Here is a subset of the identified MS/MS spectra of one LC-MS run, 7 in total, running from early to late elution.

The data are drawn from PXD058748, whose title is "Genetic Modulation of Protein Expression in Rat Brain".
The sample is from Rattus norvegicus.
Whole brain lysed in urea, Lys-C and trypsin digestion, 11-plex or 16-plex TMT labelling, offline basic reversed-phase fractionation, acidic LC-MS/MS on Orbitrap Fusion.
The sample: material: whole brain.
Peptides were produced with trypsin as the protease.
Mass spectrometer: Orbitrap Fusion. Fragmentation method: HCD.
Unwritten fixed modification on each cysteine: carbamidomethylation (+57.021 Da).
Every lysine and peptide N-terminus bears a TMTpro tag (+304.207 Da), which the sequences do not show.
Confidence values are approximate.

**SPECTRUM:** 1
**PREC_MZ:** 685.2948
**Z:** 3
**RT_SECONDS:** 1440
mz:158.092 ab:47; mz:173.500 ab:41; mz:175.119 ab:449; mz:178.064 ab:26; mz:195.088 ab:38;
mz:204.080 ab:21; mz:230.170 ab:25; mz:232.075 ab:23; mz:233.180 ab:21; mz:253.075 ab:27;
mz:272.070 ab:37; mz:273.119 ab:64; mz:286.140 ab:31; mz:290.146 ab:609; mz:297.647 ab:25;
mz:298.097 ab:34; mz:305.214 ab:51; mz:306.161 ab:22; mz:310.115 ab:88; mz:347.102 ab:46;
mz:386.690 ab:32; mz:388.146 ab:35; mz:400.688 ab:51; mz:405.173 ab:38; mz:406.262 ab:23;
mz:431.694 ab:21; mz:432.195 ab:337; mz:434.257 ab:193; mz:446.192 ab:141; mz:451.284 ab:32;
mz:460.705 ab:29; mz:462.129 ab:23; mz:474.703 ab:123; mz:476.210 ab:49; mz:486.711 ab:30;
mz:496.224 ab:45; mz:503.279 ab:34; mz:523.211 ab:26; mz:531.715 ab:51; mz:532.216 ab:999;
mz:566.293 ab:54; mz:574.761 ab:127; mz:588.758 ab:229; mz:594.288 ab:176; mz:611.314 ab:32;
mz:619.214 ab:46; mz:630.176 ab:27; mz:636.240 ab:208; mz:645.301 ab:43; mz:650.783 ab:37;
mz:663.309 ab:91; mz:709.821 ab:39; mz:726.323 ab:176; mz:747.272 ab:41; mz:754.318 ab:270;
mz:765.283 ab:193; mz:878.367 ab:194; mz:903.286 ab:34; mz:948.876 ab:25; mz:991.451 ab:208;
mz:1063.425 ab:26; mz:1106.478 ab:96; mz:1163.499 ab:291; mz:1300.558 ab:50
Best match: ECCHGDLLECADDR - confident
Mods: only the fixed ones | Calculated mass: 2052.8624 Da | Precursor error: +0.1 ppm | Bond coverage: 13 of 13 | Residues the ladder does not order: none
Assigned peaks:
ion	m/z
y1	175.119
y2	290.146
y3	405.173
y4	476.210
y5	636.240
y6	765.283
y7	878.367
y8	991.451
y8²⁺	496.224
y9	1106.478
y10	1163.499
y11	1300.558
y11²⁺	650.783
b1	434.257
b2	594.288
b3	754.318
b4²⁺	446.192
b5²⁺	474.703
b6	1063.425
b6²⁺	532.216
b7²⁺	588.758
b8²⁺	645.301
b9²⁺	709.821
y1-NH3	158.092
y2-NH3	273.119
y3-NH3	388.146
y5-NH3	619.214
y5-NH3²⁺	310.115
y6-H2O	747.272
b6-H2O²⁺	523.211
a1	406.262
a2	566.293
a3	726.323
int HG	195.088
int CA-CO	204.080
int CA	232.075
int GDL	286.140
int CH	298.097
int CAD	347.102
int CADD	462.129
tag ion	305.214

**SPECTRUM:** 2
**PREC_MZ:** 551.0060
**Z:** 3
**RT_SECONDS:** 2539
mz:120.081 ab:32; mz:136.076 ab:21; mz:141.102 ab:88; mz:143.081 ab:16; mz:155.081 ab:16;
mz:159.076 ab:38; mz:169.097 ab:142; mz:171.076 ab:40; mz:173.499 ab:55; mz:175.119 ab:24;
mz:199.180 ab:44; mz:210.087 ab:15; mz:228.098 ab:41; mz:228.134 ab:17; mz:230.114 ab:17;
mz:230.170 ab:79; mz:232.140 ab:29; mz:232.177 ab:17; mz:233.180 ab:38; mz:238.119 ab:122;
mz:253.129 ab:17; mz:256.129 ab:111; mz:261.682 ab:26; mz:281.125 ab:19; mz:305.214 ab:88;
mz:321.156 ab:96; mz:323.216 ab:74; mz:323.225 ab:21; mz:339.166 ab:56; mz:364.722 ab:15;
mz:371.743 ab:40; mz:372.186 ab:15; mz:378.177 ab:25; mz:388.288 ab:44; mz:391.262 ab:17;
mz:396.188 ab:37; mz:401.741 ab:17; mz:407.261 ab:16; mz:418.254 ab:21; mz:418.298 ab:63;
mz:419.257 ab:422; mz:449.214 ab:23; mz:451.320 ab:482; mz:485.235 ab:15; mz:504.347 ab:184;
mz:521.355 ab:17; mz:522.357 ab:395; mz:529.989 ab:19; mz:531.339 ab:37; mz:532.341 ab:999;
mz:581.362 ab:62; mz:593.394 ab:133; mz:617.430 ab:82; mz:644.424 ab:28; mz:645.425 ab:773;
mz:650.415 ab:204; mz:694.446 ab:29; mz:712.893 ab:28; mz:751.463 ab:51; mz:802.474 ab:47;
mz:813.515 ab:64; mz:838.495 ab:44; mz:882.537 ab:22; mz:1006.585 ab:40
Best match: NIIPASTGAAK - confident
Mods: only the fixed ones | Calculated mass: 1649.9962 Da | Precursor error: +0.0 ppm | Bond coverage: 9 of 10 | Residues the ladder does not order: P4-A5
Assigned peaks:
ion	m/z
y1	451.320
y2	522.357
y2²⁺	261.682
y3	593.394
y4	650.415
y5	751.463
y6	838.495
y8	1006.585
b1	419.257
b2	532.341
b3	645.425
b5	813.515
b6-H2O	882.537
a1	391.262
a2	504.347
a3	617.430
int PA-CO	141.102
int AA	143.081
int AS	159.076
int PA	169.097
int TGA	230.114
int PAS-H2O	238.119
int PAS	256.129
int PASTGA	485.235
tag ion	305.214

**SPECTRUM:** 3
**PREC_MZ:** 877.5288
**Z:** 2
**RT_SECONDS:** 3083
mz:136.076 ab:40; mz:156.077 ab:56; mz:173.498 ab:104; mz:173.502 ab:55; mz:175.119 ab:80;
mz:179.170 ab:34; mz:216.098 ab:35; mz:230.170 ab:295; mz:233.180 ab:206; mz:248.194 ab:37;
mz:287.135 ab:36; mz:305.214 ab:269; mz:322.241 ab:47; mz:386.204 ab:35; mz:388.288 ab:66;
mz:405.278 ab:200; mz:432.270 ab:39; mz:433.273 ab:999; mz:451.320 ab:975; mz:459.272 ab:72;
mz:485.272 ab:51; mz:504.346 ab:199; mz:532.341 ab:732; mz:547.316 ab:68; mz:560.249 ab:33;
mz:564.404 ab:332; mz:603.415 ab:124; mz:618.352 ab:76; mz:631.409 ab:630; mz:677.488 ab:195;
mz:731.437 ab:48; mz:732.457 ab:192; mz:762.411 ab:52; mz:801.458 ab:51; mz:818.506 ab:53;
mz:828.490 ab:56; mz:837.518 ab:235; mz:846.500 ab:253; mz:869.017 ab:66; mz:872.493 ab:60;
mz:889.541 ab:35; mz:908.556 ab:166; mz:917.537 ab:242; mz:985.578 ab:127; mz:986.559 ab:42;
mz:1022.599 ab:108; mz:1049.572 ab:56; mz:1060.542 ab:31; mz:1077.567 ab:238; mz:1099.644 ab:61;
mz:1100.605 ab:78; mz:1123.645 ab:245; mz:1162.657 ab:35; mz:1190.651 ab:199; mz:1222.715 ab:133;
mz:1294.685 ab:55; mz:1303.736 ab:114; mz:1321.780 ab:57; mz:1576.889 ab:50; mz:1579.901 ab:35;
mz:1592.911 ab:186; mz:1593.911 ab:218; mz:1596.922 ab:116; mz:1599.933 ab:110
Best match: QVVTNACLIK - confident
Mods: only the fixed ones | Calculated mass: 1753.0417 Da | Precursor error: +0.8 ppm | Bond coverage: 9 of 9 | Residues the ladder does not order: none
Assigned peaks:
ion	m/z
y1	451.320
y2	564.404
y3	677.488
y4	837.518
y5	908.556
y6	1022.599
y7	1123.645
y8	1222.715
y9	1321.780
b1	433.273
b2	532.341
b3	631.409
b4	732.457
b5	846.500
b6	917.537
b7	1077.567
b8	1190.651
b9	1303.736
b5-H2O	828.490
b7-NH3	1060.542
a1	405.278
a2	504.346
a3	603.415
a5	818.506
a6	889.541
a7	1049.572
a8	1162.657
precursor-NH3²⁺	869.017
int TN	216.098
int TNA	287.135
int VTNA	386.204
tag ion	305.214
Apparently also in the isolation window: NQALNTDNYGHDLASVQALQR (3+), giving y1 175.119, b2 547.316, b3 618.352, b4 731.437, y7 801.458, y8 872.493, y9 985.578, y10 1100.605, y12 1294.685

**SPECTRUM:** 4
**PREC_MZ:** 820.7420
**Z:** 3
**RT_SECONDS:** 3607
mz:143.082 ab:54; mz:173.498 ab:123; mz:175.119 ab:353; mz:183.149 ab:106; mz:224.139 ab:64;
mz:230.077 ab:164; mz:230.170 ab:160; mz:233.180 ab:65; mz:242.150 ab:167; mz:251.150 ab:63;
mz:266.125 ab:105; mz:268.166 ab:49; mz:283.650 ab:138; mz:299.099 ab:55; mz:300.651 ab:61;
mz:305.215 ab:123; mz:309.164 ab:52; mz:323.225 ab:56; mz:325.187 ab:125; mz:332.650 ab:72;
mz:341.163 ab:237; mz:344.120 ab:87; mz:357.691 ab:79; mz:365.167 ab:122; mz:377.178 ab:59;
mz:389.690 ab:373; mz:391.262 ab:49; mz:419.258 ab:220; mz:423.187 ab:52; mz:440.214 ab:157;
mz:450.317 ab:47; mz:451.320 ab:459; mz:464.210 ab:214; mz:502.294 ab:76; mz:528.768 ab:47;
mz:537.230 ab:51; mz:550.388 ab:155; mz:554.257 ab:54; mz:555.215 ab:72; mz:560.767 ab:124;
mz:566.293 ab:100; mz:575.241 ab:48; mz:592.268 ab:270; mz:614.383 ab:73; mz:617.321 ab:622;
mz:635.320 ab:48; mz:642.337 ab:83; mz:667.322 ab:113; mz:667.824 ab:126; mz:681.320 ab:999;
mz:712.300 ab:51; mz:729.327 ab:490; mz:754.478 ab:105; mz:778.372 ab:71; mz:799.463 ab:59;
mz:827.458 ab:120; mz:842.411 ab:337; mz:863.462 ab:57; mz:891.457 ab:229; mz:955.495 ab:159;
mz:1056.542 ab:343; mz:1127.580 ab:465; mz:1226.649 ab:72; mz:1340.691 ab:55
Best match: NM[Oxidation]DPLNDNVATLLHQSSDR - confident
Mods: oxidation on M2 | Calculated mass: 2459.2035 Da | Precursor error: +0.3 ppm | Bond coverage: 16 of 18 | Residues the ladder does not order: N6-D7, S17-D18
Assigned peaks:
ion	m/z
y1	175.119
y3	377.178
y4	464.210
y5	592.268
y6	729.327
y6²⁺	365.167
y7	842.411
y8	955.495
y9	1056.542
y10	1127.580
y11	1226.649
y12	1340.691
b1	419.258
b2	566.293
b3	681.320
b4	778.372
b5	891.457
y5-NH3	575.241
y6-NH3	712.300
b2-CH4SO	502.294
b3-CH4SO	617.321
b5-CH4SO	827.458
a1	391.262
a5	863.462
int ND	230.077
int LH	251.150
int HQ	266.125
int PLN	325.187
int NDN	344.120
int DPLN	440.214
int PLNDN	554.257
tag ion	305.215

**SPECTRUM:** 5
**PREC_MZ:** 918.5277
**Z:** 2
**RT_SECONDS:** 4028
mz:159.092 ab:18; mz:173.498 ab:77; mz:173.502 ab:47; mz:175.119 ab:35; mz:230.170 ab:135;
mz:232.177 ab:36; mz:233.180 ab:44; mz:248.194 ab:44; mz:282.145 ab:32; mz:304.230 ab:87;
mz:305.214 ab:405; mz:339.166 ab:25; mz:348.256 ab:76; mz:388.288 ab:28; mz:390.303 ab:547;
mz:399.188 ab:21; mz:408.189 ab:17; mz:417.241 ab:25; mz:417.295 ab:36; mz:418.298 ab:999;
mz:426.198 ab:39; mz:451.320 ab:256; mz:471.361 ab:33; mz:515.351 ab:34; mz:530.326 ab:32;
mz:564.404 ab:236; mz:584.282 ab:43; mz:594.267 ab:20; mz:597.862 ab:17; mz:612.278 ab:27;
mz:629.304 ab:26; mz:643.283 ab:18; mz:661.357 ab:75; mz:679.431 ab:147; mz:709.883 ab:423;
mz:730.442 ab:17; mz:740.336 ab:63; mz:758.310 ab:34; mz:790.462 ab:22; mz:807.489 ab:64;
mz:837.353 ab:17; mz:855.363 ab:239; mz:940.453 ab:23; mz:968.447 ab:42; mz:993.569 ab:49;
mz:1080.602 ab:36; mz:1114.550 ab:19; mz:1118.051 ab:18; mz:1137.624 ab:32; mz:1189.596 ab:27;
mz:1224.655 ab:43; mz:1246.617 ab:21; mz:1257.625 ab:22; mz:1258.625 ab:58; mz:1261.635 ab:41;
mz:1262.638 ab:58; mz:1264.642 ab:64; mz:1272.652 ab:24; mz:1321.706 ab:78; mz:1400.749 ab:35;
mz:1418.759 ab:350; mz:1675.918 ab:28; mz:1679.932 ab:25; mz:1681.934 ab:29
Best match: LPPSGSWQDLK - confident
Mods: only the fixed ones | Calculated mass: 1835.0438 Da | Precursor error: -1.6 ppm | Bond coverage: 10 of 10 | Residues the ladder does not order: none
Assigned peaks:
ion	m/z
y1	451.320
y2	564.404
y3	679.431
y4	807.489
y5	993.569
y6	1080.602
y7	1137.624
y8	1224.655
y9	1321.706
y9²⁺	661.357
y10	1418.759
y10²⁺	709.883
b1	418.298
b2	515.351
b9	1272.652
y4-NH3	790.462
y10-H2O	1400.749
a1	390.303
int PPS	282.145
int PPSG	339.166
int PPSGS	426.198
int PPSGSW	612.278
int PSGSWQ	643.283
imm(W)	159.092
tag ion	305.214

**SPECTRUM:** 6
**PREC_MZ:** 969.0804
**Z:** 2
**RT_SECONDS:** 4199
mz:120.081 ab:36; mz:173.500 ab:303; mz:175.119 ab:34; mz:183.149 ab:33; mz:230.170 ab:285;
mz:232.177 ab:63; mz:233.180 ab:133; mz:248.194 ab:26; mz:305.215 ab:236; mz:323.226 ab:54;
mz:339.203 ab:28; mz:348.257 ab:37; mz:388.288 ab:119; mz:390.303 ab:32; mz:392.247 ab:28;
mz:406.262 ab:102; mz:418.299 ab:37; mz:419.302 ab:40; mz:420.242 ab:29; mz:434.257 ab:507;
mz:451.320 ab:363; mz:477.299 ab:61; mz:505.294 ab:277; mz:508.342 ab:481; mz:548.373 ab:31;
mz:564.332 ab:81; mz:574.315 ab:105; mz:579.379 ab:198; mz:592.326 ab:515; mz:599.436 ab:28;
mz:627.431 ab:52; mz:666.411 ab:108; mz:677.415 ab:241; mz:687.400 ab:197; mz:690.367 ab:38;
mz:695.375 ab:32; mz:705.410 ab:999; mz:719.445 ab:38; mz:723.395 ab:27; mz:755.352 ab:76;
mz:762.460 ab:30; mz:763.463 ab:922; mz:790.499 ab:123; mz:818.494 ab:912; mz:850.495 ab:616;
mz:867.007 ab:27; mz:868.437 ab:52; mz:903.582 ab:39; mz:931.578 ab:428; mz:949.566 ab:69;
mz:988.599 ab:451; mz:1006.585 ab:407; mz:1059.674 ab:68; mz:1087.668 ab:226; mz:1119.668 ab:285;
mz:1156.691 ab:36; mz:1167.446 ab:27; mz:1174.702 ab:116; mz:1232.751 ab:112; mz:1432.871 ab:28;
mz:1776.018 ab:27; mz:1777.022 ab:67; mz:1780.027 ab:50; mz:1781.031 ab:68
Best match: EASLILGVSPSAGK - confident
Mods: only the fixed ones | Calculated mass: 1936.1490 Da | Precursor error: -1.4 ppm | Bond coverage: 13 of 13 | Taxon: Rattus norvegicus | Residues the ladder does not order: none
Assigned peaks:
ion	m/z
y1	451.320
y2	508.342
y3	579.379
y4	666.411
y5	763.463
y6	850.495
y7	949.566
y8	1006.585
y9	1119.668
y10	1232.751
y12	1432.871
b1	434.257
b2	505.294
b3	592.326
b4	705.410
b5	818.494
b6	931.578
b7	988.599
b8	1087.668
b9	1174.702
b3-H2O	574.315
b4-H2O	687.400
b9-H2O	1156.691
a1	406.262
a2	477.299
a3	564.332
a4	677.415
a5	790.499
a6	903.582
a8	1059.674
tag ion	305.215

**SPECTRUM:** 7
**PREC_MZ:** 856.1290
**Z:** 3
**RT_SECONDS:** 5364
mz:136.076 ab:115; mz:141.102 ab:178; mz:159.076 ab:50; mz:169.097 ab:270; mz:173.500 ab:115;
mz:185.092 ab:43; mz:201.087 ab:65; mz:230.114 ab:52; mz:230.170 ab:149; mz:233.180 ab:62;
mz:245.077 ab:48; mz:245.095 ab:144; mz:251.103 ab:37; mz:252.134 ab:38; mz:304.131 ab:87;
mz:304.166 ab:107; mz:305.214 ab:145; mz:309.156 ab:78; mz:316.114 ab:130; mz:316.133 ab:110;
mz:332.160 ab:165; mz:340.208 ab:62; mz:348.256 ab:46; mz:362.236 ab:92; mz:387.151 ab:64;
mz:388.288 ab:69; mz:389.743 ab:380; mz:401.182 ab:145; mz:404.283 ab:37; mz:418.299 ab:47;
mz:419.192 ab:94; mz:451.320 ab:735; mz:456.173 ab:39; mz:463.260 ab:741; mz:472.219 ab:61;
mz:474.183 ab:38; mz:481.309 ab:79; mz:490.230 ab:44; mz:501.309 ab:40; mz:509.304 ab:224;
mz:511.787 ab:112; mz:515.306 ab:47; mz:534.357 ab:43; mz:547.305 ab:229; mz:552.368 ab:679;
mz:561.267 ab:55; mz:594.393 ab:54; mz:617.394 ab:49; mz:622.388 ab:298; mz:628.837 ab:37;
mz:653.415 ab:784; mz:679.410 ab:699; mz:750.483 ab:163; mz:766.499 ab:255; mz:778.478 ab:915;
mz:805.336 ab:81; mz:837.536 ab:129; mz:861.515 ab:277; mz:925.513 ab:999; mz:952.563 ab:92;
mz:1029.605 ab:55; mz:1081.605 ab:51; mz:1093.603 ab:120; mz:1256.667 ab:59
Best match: GFLGVM[Oxidation]PAYSAAEDALTTK - confident
Mods: oxidation on M6 | Calculated mass: 2565.3646 Da | Precursor error: +0.2 ppm | Bond coverage: 15 of 18 | Taxon: Rattus norvegicus | Residues the ladder does not order: P7-A8, S10-A12
Assigned peaks:
ion	m/z
y1	451.320
y2	552.368
y3	653.415
y4	766.499
y5	837.536
y6	952.563
y7	1081.605
b1	362.236
b2	509.304
b3	622.388
b4	679.410
b5	778.478
b6	925.513
b8	1093.603
b9	1256.667
y2-H2O	534.357
b6-CH4SO	861.515
b8-CH4SO	1029.605
a2	481.309
a3	594.393
a5	750.483
int PA-CO	141.102
int SA	159.076
int PA	169.097
int AE	201.087
int SAA	230.114
int ED	245.077
int M[Oxidation]P	245.095
int YS	251.103
int GVM[Oxidation]	304.131
int AED	316.114
int M[Oxidation]PA	316.133
int PAY	332.160
int AAED	387.151
int GVM[Oxidation]P	401.182
int PAYS	419.192
int PAYSA	490.230
int PAYSAA	561.267
imm(Y)	136.076
tag ion	305.214